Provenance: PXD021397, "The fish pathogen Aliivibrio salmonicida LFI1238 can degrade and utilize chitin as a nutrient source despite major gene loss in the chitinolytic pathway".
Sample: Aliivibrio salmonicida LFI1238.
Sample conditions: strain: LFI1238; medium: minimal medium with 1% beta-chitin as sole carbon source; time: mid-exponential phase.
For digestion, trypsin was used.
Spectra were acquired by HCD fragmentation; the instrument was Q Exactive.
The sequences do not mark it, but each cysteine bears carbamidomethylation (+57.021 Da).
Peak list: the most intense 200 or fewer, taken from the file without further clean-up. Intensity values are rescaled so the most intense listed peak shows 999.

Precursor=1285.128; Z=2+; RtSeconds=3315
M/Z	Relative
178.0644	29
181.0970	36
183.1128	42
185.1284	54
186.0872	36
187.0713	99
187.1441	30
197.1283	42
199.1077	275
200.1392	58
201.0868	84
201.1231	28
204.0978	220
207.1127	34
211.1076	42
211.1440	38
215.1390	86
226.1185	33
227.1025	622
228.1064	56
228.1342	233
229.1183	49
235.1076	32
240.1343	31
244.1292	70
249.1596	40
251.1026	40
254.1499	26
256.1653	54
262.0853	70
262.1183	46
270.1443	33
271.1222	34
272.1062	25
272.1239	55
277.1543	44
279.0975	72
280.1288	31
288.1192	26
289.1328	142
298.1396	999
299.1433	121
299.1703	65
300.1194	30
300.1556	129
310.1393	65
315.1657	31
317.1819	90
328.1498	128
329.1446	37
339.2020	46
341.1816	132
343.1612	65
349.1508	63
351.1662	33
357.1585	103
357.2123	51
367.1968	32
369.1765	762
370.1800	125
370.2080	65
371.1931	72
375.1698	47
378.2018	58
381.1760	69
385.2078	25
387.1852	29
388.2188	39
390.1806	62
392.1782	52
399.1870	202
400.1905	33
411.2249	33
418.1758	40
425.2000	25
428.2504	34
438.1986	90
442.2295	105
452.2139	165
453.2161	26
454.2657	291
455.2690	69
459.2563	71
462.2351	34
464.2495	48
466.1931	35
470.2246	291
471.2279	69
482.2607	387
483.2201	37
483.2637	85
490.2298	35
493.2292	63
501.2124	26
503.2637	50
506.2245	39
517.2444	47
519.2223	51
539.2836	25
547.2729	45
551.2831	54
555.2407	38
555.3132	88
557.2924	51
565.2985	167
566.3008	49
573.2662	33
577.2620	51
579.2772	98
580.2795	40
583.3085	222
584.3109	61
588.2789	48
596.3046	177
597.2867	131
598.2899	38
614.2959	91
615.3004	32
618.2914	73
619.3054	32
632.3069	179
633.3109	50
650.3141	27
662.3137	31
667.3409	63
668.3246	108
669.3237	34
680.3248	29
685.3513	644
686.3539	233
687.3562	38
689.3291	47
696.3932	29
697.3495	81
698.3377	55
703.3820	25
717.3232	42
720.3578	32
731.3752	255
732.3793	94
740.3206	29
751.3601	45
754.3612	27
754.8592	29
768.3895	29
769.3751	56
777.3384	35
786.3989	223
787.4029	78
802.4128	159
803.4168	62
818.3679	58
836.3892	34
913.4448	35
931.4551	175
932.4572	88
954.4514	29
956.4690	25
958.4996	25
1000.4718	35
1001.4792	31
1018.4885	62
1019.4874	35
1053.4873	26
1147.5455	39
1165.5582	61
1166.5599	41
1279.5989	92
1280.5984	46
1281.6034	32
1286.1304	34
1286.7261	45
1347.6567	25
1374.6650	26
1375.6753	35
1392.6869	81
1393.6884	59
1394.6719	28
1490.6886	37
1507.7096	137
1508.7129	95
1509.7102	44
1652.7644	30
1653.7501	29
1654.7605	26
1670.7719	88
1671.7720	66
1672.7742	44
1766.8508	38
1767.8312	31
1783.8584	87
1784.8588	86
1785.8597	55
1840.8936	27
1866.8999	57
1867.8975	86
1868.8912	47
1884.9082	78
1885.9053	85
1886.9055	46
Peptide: ITCKEVAESFNLDYITPEAALNA (confidence 99%)
PTMs: only the fixed ones; Cleavages seen: 19 of 22; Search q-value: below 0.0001; From protein: Alanine dehydrogenase (aladh, B6ENN0); Position in protein: 350-372; Precursor neutral mass: 2568.241 Da; Residues the ladder does not order: I1-T2, P17-E18, N22-A23
Annotation: {"186.0872": "y2-H2O", "187.0713": "y2-NH3", "187.1441": "a2", "197.1283": "b2-H2O", "204.0978": "y2", "215.1390": "b2", "256.1653": "int. AAL", "272.1239": "int. EAA", "280.1288": "int. PEA-H2O", "288.1192": "int. AES", "298.1396": "int. PEA", "299.1433": "int. PEA M+1", "299.1703": "y3-H2O", "300.1556": "y3-NH3", "310.1393": "int. TPE-H2O", "317.1819": "y3", "328.1498": "int. TPE", "339.2020": "int. KEV-H2O", "343.1612": "int. NLD", "349.1508": "int. SFN", "357.1585": "b3-H2O", "357.2123": "int. KEV", "369.1765": "int. PEAA", "370.1800": "int. PEAA M+1", "370.2080": "y4-H2O", "371.1931": "y4-NH3", "375.1698": "b3", "378.2018": "int. YIT", "385.2078": "int. EAAL", "387.1852": "int. VAES", "388.2188": "y4", "390.1806": "int. TCK", "399.1870": "int. TPEA", "400.1905": "int. TPEA M+1", "418.1758": "int. CKE", "428.2504": "int. KEVA", "442.2295": "y5-NH3", "459.2563": "y5", "462.2351": "int. SFNL", "482.2607": "int. PEAAL", "483.2637": "int. PEAAL M+1", "490.2298": "int. FNLD", "493.2292": "int. DYIT", "503.2637": "b4", "506.2245": "int. NLDY", "517.2444": "int. CKEV", "519.2223": "int. TCKE", "596.3046": "int. PEAALN", "614.2959": "b5-H2O", "615.3004": "b5-H2O M+1", "632.3069": "b5", "633.3109": "b5 M+1", "667.3409": "y7-H2O", "668.3246": "y7-NH3", "669.3237": "y7-NH3 M+1", "685.3513": "y7", "686.3539": "y7 M+1", "687.3562": "y7 M+2", "703.3820": "a6", "731.3752": "b6", "732.3793": "b6 M+1", "754.3612": "b13++", "754.8592": "b13++ M+1", "768.3895": "y8-H2O", "769.3751": "y8-NH3", "786.3989": "y8", "787.4029": "y8 M+1", "802.4128": "b7", "803.4168": "b7 M+1", "913.4448": "b8-H2O", "931.4551": "b8", "932.4572": "b8 M+1", "1000.4718": "b9-H2O", "1001.4792": "b9-H2O M+1", "1018.4885": "b9", "1019.4874": "b9 M+1", "1147.5455": "b10-H2O", "1165.5582": "b10", "1166.5599": "b10 M+1", "1279.5989": "b11", "1280.5984": "b11 M+1", "1281.6034": "b11 M+2", "1374.6650": "b12-H2O", "1375.6753": "b12-H2O M+1", "1392.6869": "b12", "1393.6884": "b12 M+1", "1490.6886": "b13-NH3", "1507.7096": "b13", "1508.7129": "b13 M+1", "1509.7102": "b13 M+2", "1652.7644": "b14-H2O", "1670.7719": "b14", "1671.7720": "b14 M+1", "1672.7742": "b14 M+2", "1767.8312": "y16", "1783.8584": "b15", "1784.8588": "b15 M+1", "1785.8597": "b15 M+2", "1866.8999": "b16-H2O", "1867.8975": "b16-H2O M+1", "1868.8912": "b16-H2O M+2", "1884.9082": "b16", "1885.9053": "b16 M+1", "1886.9055": "b16 M+2"}